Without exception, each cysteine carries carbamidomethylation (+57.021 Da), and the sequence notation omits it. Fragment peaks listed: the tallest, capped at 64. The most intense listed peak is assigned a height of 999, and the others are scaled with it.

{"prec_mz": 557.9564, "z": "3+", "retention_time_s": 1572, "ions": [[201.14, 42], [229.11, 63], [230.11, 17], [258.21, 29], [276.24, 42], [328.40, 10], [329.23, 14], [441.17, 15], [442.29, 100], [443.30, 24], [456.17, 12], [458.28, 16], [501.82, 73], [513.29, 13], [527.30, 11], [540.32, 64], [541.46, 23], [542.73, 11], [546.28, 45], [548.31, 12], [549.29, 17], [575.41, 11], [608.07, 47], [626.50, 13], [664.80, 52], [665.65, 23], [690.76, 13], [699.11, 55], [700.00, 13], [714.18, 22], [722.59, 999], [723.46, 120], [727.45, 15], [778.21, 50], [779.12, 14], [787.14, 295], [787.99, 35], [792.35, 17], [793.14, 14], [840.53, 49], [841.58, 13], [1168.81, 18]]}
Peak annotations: y13++ at 722.59; y14++ at 787.14; y8-H2O++ at 442.29; y9++ at 501.82; b2 at 229.11; b13++ at 699.11; y12++ at 664.80; y11++ at 608.07; y2 at 276.24; a2 at 201.14; y2-H2O at 258.21
Hits:
  VEDNVLTVARPSDQ[Deamidated]K | 0.98
Molecular formula: C70H118N20O27
Precursor mass error: -0.1 ppm
Share of listed intensity explained: 71%
Source protein: Large ribosomal subunit protein uL6 (rplF, P46898)
Residues: 46-60
Taxon: Bacillus subtilis
Neutral mass: 1670.847 Da
Order taken from the database: V5-L6, T7-D13, Q14-K15

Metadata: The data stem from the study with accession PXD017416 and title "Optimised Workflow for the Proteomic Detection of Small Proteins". Organism of origin: Bacillus subtilis subsp. subtilis str. 168. Recorded for this sample: strain: 168 trp+; material: cells (intracellular proteins); extract: Lys-C digest; method: LTQ Orbitrap Elite, CID. The experiment used CID for fragmentation. Fragment m/z values are accurate only to about 0.5.